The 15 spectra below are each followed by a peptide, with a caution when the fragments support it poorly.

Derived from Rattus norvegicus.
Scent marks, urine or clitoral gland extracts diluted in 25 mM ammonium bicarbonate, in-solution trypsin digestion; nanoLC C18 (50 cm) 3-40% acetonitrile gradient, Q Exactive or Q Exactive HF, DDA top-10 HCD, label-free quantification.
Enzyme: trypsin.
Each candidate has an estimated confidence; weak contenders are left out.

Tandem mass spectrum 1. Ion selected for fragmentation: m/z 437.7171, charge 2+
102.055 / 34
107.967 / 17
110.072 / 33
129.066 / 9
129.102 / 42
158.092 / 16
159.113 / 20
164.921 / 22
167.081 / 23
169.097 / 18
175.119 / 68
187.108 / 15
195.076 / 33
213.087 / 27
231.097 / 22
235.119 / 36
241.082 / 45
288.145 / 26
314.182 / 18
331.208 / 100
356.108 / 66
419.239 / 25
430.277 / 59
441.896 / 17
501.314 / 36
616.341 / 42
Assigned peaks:
y1 +R	175.119
y3 +GV	331.208
y4 +V	430.277
y5 +A	501.314
y6 +D	616.341
y1-NH3	158.092
y3-NH3	314.182
b2-H2O	241.082
b3-H2O	356.108
a1	102.055
a2	231.097
Peptide call: EEDAVGVR, 99%
Mods: none
Elemental formula: C35H59N11O15
Calculated monoisotopic mass: 873.4192 Da
Termini: one end was not made by the enzyme

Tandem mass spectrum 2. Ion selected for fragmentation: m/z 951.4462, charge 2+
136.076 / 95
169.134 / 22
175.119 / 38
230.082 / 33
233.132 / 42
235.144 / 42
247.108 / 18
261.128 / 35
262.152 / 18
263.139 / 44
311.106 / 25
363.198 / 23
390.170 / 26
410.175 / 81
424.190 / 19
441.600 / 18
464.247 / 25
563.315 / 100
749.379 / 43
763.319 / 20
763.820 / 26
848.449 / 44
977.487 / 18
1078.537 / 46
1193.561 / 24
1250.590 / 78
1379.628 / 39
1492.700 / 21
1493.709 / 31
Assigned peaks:
y1 +R	175.119
y2 +S	262.152
y3 +T	363.198
y4 +T	464.247
y5 +V	563.315
y7 +AD	749.379
y8 +V	848.449
y9 +Q[+0.9840]	977.487
y10 +T	1078.537
y11 +D	1193.561
y12 +G	1250.590
y13 +E	1379.628
b2 +VY	263.139
b3 +M[+15.9949]	410.175
a2	235.144
internal M[+15.9949]L-CO	233.132
internal M[+15.9949]L	261.128
internal YM[+15.9949]	311.106
internal M[+15.9949]LE	390.170
internal YM[+15.9949]L	424.190
imm. Y	136.076
Peptide call: VYM[+15.9949]LEGDTQ[+0.9840]VADVTTSR, 99%
Mods: oxidation on M3 and deamidation on Q9
Elemental formula: C79H128N20O32S
Calculated monoisotopic mass: 1900.8724 Da

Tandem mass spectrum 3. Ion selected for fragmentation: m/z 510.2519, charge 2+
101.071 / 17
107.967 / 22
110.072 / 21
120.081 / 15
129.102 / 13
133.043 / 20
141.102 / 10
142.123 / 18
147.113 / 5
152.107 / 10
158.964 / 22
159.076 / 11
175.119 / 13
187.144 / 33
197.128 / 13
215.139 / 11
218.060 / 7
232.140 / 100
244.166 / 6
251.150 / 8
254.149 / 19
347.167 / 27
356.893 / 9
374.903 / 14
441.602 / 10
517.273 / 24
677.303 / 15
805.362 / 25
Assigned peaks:
y1 +R	175.119
y2 +G	232.140
y3 +N[+0.9840]	347.167
y5 +GL	517.273
y6 +C[+57.0215]	677.303
y8 +GA	805.362
b2 +LT	215.139
b2-H2O	197.128
b3-H2O	254.149
a2	187.144
a3	244.166
internal TG	159.076
internal C[+57.0215]G	218.060
imm. C(cam)	133.043
Peptide call: LTGAC[+57.0215]GLN[+0.9840]GR, 99%
Mods: carbamidomethylation on C5 and deamidation on N8
Elemental formula: C40H70N14O15S
Calculated monoisotopic mass: 1018.4866 Da

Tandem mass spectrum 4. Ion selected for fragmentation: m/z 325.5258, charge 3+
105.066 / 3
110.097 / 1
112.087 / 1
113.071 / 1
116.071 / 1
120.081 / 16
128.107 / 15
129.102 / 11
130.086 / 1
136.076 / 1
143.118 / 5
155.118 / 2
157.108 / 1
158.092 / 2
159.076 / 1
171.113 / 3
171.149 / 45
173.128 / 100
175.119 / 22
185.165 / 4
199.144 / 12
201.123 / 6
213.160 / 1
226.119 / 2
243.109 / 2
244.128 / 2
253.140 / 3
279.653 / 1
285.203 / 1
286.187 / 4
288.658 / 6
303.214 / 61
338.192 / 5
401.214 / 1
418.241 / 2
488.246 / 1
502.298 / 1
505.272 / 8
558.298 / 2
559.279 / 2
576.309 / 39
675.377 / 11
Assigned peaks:
y1 +R	175.119
y2 +K	303.214
y3 +D	418.241
y4 +S	505.272
y4^2	253.140
y5 +A	576.309
y5^2	288.658
y6 +V	675.377
y6^2	338.192
b2 +SI	201.123
y1-H2O	157.108
y1-NH3	158.092
y2-H2O	285.203
y2-NH3	286.187
y3-NH3	401.214
y4-NH3	488.246
y5-H2O	558.298
y5-NH3	559.279
y5-H2O^2	279.653
a2	173.128
internal VA-CO	143.118
internal AS	159.076
internal VA	171.113
internal VV-CO	171.149
internal IV-CO	185.165
internal VV	199.144
internal IV	213.160
internal DK	244.128
imm. R-NH3	112.087
Peptide call: SIVVASDKR, 99%
Mods: none
Elemental formula: C41H75N13O14
Calculated monoisotopic mass: 973.5556 Da
Termini: one end was not made by the enzyme

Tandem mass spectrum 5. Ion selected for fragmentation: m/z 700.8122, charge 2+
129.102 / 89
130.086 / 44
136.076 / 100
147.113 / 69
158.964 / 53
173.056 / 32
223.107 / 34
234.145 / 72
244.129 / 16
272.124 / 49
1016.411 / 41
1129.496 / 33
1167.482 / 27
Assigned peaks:
y1 +K	147.113
y2 +S	234.145
y9	1016.411
y10 +L	1129.496
b2 +DG	173.056
b3 +V	272.124
b11	1167.482
y1-H2O	129.102
y1-NH3	130.086
a3	244.129
Peptide call: DGVLDSVTDQDSK, carrying a sodium ion in place of a proton (+21.982 Da) at an undetermined site, 40%

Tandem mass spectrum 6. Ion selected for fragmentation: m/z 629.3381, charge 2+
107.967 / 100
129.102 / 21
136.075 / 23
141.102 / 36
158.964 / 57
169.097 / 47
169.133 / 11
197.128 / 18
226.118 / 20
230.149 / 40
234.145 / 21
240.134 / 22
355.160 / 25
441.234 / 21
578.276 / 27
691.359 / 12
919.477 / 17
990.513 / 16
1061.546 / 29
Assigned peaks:
y2 +SK	234.145
y5 +SQE	578.276
y6 +L	691.359
y8 +N[+0.9840]I	919.477
y9 +A	990.513
y10 +A	1061.546
b2 +VP	197.128
y1-H2O	129.102
a2	169.133
internal PAA	240.134
internal PAAN[+0.9840]	355.160
Peptide call: VPAAN[+0.9840]ILSQESK, 98%
Mods: deamidation on N5
Elemental formula: C54H92N14O20
Calculated monoisotopic mass: 1256.6612 Da

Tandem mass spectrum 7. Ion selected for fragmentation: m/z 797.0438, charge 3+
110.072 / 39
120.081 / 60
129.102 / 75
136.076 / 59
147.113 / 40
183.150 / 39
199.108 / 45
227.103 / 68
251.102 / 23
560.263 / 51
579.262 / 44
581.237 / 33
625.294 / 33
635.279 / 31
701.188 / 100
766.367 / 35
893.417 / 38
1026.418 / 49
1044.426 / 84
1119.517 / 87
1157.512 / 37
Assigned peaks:
y1 +K	147.113
y5	579.262
y8 +NSI	893.417
y10 +PE	1119.517
y10^2	560.263
b9	1044.426
b10 +I	1157.512
y1-H2O	129.102
b6-H2O	635.279
b9-H2O	1026.418
internal PE-CO	199.108
internal PE	227.103
imm. H	110.072
imm. F	120.081
Peptide call: ELTDGHFEDILPENSISDQ[+0.9840]TK, 75%; else ELTDGHFEDILPEN[+0.9840]SISDQTK, 5%
Too few site-determining ions to place the modification firmly.

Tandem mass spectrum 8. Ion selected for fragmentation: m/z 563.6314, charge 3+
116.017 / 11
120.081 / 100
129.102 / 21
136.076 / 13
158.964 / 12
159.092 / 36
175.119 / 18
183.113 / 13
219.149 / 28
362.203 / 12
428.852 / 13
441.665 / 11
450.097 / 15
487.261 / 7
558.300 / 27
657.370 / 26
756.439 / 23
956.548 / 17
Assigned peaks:
y1 +R	175.119
y4 +SN[-17.0265]K	487.261
y5 +A	558.300
y6 +V	657.370
y7 +V	756.439
y9 +SI	956.548
imm. F	120.081
imm. W	159.092
Peptide call: LNGDWFSIVVASN[-17.0265]KR, 40%

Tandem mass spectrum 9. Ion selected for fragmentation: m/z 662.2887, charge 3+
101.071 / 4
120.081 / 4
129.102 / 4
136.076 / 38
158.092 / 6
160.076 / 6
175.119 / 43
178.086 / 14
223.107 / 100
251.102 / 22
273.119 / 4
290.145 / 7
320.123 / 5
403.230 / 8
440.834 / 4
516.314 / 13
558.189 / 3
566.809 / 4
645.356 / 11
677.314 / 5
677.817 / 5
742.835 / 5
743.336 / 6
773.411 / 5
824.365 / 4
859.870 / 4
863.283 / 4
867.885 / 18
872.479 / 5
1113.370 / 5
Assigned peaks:
y1 +R	175.119
y2 +D	290.145
y3 +L	403.230
y4 +L	516.314
y5 +E	645.356
y6 +Q	773.411
y7 +V	872.479
y11^2	677.314
y12^2 +M	742.835
y13^2 +Y	824.365
y14^2 +S	867.885
b2 +SY	251.102
b9	1113.370
y1-NH3	158.092
y2-NH3	273.119
b3-H2O	320.123
a2	223.107
imm. Q	101.071
imm. Y	136.076
y11^2+i	677.817
y12^2+i	743.336
Peptide call: SYSYMSQEDVQELLDR and a sodium ion in place of a proton (+21.982 Da), position not fixed by the fragments, 90%

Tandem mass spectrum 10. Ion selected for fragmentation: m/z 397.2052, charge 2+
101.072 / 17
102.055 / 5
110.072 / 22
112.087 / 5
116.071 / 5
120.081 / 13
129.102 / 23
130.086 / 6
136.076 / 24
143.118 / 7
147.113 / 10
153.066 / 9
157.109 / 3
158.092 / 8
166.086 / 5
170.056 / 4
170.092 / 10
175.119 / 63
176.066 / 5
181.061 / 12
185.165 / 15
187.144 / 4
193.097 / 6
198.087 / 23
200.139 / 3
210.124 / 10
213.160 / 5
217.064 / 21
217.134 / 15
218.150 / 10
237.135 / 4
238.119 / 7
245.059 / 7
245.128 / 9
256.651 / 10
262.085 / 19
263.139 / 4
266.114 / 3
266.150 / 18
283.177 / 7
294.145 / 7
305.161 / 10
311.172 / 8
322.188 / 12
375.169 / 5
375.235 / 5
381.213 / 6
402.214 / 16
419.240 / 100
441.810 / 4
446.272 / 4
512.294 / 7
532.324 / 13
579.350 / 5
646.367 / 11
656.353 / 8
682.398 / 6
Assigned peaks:
y1 +R	175.119
y2 +F	322.188
y3 +P	419.240
b4	375.169
y1-H2O	157.109
y1-NH3	158.092
y2-NH3	305.161
y3-NH3	402.214
imm. R-NH3	112.087
imm. F	120.081
Peptide call: TAAMPFR, 75%

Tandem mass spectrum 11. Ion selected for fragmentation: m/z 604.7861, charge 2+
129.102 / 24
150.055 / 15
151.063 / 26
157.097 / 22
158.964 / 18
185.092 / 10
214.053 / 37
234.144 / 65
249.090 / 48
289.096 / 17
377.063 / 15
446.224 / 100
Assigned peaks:
y2 +SK	234.144
y4 +PD	446.224
b2 +TM[+15.9949]	249.090
y1-H2O	129.102
b2-CH4SO	185.092
internal C[+57.0215]AG	289.096
Peptide call: TM[+15.9949]LC[+57.0215]AGIPDSK, 70%

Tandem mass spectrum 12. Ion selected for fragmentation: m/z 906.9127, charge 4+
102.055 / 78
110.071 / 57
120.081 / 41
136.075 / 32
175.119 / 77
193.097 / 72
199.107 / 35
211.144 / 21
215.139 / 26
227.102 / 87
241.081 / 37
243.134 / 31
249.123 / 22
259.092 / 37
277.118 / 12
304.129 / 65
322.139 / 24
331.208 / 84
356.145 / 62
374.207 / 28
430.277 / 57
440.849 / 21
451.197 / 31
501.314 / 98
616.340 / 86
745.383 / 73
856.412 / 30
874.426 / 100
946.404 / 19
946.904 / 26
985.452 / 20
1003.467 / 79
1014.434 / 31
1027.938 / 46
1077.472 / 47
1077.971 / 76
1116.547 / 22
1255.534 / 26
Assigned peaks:
y1 +R	175.119
y3 +GV	331.208
y4 +V	430.277
y5 +A	501.314
y6 +D	616.340
y7 +E	745.383
y8 +E	874.426
y9 +E	1003.467
y10 +L	1116.547
b2 +[+57.0215]-YT	322.139
b16^2	946.404
b17^2 +Y	1027.938
b18^2 +V	1077.472
y8-H2O	856.412
y9-H2O	985.452
b2-H2O	304.129
b3-H2O	451.197
a1	193.097
internal PE-CO	199.107
internal PL	211.144
internal EL-CO	215.139
internal PE	227.102
internal EE-H2O	241.081
internal EL	243.134
internal TF	249.123
internal EE	259.092
internal PEE	356.145
internal PLY	374.207
imm. E	102.055
imm. H	110.071
imm. F	120.081
imm. Y	136.075
b16^2+i	946.904
b18^2+i	1077.971
Peptide call: [+57.0215]-YTFPGHFTDSC[+57.0215]SSHPLYVPEELEEEDAVGVR, 40%

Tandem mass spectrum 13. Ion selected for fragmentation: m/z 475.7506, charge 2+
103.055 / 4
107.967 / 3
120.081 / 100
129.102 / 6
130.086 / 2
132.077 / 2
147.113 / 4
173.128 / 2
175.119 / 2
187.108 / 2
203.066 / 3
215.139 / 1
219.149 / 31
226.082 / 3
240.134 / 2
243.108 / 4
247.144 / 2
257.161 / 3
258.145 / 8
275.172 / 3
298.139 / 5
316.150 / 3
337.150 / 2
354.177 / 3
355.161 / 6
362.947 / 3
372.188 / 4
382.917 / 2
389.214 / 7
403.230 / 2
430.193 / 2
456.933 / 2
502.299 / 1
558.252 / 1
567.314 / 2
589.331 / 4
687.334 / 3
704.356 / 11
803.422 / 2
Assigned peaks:
y1 +K	147.113
y2 +Q	275.172
y3 +N	389.214
y4 +L	502.299
y5 +S	589.331
y6 +D	704.356
y7 +V	803.422
b2 +FV	247.144
y1-H2O	129.102
y1-NH3	130.086
y2-H2O	257.161
y2-NH3	258.145
y3-NH3	372.188
y6-NH3	687.334
a2	219.149
internal DS	203.066
internal NQ	243.108
internal DSL-H2O	298.139
internal DSL	316.150
internal DSLN	430.193
imm. F	120.081
Peptide call: FVDSLNQK, 99%
Mods: none
Elemental formula: C42H67N11O14
Calculated monoisotopic mass: 949.4869 Da
Termini: one end was not made by the enzyme

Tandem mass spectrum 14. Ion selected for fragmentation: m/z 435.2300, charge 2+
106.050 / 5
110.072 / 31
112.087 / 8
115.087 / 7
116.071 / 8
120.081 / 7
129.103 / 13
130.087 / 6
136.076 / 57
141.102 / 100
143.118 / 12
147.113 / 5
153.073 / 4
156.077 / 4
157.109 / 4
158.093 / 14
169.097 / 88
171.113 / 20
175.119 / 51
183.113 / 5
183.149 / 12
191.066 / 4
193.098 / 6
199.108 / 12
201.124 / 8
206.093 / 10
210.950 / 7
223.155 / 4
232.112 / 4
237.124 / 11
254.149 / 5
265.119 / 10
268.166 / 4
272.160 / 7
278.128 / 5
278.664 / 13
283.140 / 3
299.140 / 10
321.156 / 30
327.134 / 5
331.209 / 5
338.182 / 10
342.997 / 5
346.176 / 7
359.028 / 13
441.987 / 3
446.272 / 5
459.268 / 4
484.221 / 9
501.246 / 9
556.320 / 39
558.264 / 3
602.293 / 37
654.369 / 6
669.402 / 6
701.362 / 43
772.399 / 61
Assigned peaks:
y1 +R	175.119
y2 +Y	338.182
y3 +Y	501.246
y4 +T	602.293
y5 +V	701.362
y6 +A	772.399
b2 +PA	169.097
b3 +V	268.166
y1-H2O	157.109
y1-NH3	158.093
y2-NH3	321.156
y3-NH3	484.221
a2	141.102
internal AV-CO	143.118
internal AV	171.113
internal VT-H2O	183.113
internal VT	201.124
internal TY-CO	237.124
internal AVT-H2O	254.149
internal TY	265.119
internal AVT	272.160
internal YY-CO	299.140
internal YY	327.134
imm. R-NH3	112.087
imm. Y	136.076
Peptide call: PAVTYYR, 99%
Mods: none
Elemental formula: C41H60N10O11
Calculated monoisotopic mass: 868.4443 Da
Termini: one end was not made by the enzyme

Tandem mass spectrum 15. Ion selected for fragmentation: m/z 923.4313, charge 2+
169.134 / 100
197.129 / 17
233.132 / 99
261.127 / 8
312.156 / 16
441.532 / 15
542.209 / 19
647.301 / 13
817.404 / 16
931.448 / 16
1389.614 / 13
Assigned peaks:
y5	647.301
y7 +GL	817.404
y8 +N	931.448
y12	1389.614
b2 +M[+15.9949]L	261.127
b2-CH4SO	197.129
a2	233.132
internal PVD	312.156
internal PVDDD	542.209
Peptide call: M[+15.9949]LPVDDDINGLNEEQK, 90%
Mods: oxidation on M1
Elemental formula: C76H124N20O31S
Calculated monoisotopic mass: 1844.8462 Da
Termini: one end was not made by the enzyme